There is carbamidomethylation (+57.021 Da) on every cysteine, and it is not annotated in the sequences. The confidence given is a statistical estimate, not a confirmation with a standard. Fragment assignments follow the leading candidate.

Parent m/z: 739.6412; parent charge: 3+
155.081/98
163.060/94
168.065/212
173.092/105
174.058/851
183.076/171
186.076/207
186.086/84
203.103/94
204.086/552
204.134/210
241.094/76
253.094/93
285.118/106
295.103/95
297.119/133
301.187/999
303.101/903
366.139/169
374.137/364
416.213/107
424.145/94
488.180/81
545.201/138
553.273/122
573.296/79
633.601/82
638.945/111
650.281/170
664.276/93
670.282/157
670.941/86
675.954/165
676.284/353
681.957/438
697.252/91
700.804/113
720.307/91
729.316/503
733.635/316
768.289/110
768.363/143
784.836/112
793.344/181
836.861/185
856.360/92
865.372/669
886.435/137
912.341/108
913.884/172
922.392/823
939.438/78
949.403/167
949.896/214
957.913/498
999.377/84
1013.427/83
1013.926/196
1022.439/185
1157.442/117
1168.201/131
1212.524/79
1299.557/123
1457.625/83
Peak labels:
y2 +GK: 204.13
y3 +P: 301.19
y4 +D: 416.21
y5 +H: 553.27
y7 +SQ: 768.36
y12: 1212.52
y13 +S: 1299.56
y13^2: 650.28
y14^2 +T: 700.80
y15 +G: 1457.63
y15^2: 729.32
y16^2 +Q: 793.34
y17^2 +S: 836.86
y18^2 +G: 865.37
y19^2 +N: 922.39
y20^2 +A: 957.91
y20^3: 638.95
y21^2 +E: 1022.44
y21^3: 681.96
b1 +(ac)-M: 174.06
b2 +E: 303.10
b3 +A: 374.14
b4 +N: 488.18
b5 +G: 545.20
y15-18^2: 720.31
y16-17^2: 784.84
y18-18^2: 856.36
y19-17^2: 913.88
y20-17^2: 949.40
y21-18^2: 1013.43
y21-17^2: 1013.93
p-18^3: 733.64
int(PG): 155.08
int(AN): 186.09
int(HD): 253.09
y20-17^2 isotope: 949.90
Top candidate: (ac)-MEANGSQGTSGSANDSQHDPGK (0.99)
Mods: acetylation on the N-terminus
Elemental formula: C85H133N29O39S
Mass error: -0.8 ppm
Explained intensity: 71%
Backbone bonds with an ion: 15 of 21
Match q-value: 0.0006

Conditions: Digestion enzyme: trypsin. Precursors were fragmented using HCD.